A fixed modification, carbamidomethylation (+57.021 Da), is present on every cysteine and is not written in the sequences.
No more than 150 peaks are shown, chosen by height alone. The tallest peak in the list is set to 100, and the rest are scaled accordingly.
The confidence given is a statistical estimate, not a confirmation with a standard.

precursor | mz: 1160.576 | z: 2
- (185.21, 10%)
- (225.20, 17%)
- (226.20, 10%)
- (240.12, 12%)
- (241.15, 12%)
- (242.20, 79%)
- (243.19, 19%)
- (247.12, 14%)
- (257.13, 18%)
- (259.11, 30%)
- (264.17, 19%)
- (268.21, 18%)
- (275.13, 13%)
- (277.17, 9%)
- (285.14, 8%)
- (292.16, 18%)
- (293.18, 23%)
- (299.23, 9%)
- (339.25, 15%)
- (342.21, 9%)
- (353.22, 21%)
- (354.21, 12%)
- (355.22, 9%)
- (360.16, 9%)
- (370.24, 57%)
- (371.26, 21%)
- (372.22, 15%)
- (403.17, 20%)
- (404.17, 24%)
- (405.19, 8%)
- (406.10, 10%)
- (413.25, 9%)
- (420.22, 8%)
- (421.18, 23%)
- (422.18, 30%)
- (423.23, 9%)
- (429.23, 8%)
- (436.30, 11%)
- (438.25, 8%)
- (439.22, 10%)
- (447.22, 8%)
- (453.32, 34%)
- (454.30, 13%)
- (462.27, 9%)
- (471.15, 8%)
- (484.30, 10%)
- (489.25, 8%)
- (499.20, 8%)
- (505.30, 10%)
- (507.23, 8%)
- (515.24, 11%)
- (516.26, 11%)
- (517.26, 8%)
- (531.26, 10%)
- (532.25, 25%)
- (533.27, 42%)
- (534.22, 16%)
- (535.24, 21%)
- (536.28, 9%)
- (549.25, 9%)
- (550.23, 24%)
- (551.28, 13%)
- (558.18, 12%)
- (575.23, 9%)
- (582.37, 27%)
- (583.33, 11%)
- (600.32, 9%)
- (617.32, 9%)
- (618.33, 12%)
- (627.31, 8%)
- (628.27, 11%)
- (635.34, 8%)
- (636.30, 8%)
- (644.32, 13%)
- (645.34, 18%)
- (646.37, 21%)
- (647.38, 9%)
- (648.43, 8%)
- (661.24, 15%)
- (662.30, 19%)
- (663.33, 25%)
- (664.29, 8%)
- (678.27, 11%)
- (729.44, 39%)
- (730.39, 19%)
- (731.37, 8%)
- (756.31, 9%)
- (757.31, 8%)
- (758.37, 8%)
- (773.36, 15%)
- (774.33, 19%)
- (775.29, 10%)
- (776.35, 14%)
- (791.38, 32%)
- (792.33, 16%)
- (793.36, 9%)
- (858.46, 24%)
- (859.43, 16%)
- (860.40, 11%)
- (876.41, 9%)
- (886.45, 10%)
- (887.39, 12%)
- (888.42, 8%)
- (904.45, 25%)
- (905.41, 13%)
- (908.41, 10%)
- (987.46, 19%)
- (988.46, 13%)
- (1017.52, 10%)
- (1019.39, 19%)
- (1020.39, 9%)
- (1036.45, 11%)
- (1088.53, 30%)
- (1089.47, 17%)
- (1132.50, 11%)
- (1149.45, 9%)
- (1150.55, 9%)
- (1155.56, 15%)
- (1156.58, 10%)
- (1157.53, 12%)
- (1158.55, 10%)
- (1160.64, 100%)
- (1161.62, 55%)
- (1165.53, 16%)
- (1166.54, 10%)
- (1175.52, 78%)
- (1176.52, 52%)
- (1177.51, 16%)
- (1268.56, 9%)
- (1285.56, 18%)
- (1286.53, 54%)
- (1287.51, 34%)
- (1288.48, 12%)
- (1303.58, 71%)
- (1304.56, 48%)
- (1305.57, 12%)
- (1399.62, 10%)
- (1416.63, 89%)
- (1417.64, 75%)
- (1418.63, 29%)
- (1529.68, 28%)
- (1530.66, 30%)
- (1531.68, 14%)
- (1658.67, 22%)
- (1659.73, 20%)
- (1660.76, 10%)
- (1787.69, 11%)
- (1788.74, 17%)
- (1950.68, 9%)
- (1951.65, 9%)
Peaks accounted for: [(1416.63, "y12"), (242.20, "b2"), (1175.52, "y10"), (1417.64, "y12 iso1"), (1303.58, "y11"), (370.24, "b3"), (1176.52, "y10 iso1"), (1304.56, "y11 iso1"), (533.27, "b4"), (729.44, "y6"), (453.32, "y4"), (791.38, "b6"), (1530.66, "y13 iso1"), (1088.53, "y9"), (1529.68, "y13"), (582.37, "y5"), (904.45, "b7"), (858.46, "y7"), (353.22, "b3-NH3"), (371.26, "b3 iso1"), (987.46, "y8"), (774.33, "b6-NH3"), (662.30, "b5"), (730.39, "y6 iso1"), (645.34, "b5-NH3"), (268.21, "y2"), (225.20, "b2-NH3"), (1089.47, "y9 iso1"), (534.22, "b4 iso1"), (792.33, "b6 iso1"), (859.43, "y7 iso1"), (339.25, "y3"), (773.36, "b6-H2O"), (988.46, "y8 iso1"), (644.32, "b5-H2O"), (905.41, "b7 iso1"), (454.30, "y4 iso1"), (887.39, "b7-NH3"), (1157.53, "y10-H2O"), (583.33, "y5 iso1"), (515.24, "b4-H2O"), (436.30, "y4-NH3"), (775.29, "b6-NH3 iso1"), (1017.52, "b8"), (886.45, "b7-H2O"), (505.30, "a4"), (342.21, "a3"), (876.41, "a7"), (888.42, "b7-NH3 iso1")]
Putative IDs:
* LQQYEEIIQSTEEFENALK[Label:13C(6)15N(2)]	99%
Mods: a heavy SILAC label on K19
Monoisotopic mass: 2319.1362 Da
Bond coverage: 16 of 18
Protein: Centromere/kinetochore protein zw10 homolog (ZW10, O43264)
Location: 358-376
Neutral mass: 2319.137 Da
Order not fixed by the main ion series: L1-Q2, L18-K19

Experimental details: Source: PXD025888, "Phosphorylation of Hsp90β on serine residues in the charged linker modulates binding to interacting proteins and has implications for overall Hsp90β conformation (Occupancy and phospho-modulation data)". Biological source: Homo sapiens. Instrument: Orbitrap Fusion. Fragment masses are of low resolution, good to about 0.5 m/z.